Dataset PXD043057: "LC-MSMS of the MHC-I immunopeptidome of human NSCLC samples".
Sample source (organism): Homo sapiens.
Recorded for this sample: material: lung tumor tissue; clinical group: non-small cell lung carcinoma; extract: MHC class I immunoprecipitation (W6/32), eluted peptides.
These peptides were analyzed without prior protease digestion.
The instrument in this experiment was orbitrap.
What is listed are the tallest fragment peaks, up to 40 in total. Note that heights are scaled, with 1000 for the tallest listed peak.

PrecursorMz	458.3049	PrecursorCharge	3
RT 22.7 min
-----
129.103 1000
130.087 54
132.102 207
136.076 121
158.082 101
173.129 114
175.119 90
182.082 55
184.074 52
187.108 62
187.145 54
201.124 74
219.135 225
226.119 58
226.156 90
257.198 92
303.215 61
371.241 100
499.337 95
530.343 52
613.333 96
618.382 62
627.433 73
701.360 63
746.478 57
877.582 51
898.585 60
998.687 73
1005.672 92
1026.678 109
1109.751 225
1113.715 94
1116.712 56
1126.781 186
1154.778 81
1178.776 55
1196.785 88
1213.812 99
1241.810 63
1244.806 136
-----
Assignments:
| m/z | ion |
|---|---|
| 132.102 | y1 |
| 219.135 | y2 |
| 618.382 | y6 |
| 746.478 | y7 |
| 1116.712 | y10 |
| 1244.806 | y11 |
| 257.198 | b2 |
| 129.103 | b2^2 |
| 499.337 | b4 |
| 627.433 | b5 |
| 1154.778 | b10 |
| 1241.810 | b11 |
| 201.124 | y2-H2O |
| 1126.781 | a10 |
| 1213.812 | a11 |
| 371.241 | int KKN |
What it could be:
  KKKNKKGKTISL (99%)
PTMs: none | Chemical formula: C61H117N19O16 | Explained intensity: 57% | Bonds covered: 7 of 11 | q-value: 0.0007 | Precursor neutral mass: 1371.893 Da